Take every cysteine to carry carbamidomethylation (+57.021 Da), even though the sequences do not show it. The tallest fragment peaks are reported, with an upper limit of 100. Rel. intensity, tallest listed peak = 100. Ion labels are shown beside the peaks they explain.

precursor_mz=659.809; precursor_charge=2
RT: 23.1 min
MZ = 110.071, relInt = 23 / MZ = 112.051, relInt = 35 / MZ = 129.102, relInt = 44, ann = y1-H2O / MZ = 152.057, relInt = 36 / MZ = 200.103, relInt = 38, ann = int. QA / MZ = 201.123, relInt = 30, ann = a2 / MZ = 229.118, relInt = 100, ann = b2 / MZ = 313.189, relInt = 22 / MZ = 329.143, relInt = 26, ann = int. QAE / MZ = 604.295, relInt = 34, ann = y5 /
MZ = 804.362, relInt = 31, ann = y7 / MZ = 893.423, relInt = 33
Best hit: LDASQAEAEEQK [good, 90%]
Chemical formula: C53H87N15O24
Share of listed intensity explained: 67%
Bond coverage: 3 of 11
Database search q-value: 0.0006
Source protein: Uncharacterized protein (PANT1444_LOCUS2659, A0A7S0E3Z6)
Residues: 308-319
Taxon: Phaeocystis antarctica
Precursor neutral mass: 1317.603 Da
Residues whose order the peaks leave open: L1-D2, A3-Q5, A6-E7, A8-K12

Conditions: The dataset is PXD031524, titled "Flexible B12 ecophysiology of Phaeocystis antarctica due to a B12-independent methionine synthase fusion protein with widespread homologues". Sample source (organism): Phaeocystis antarctica. Enzymatic digestion was performed using trypsin. The spectra were recorded on Q Exactive.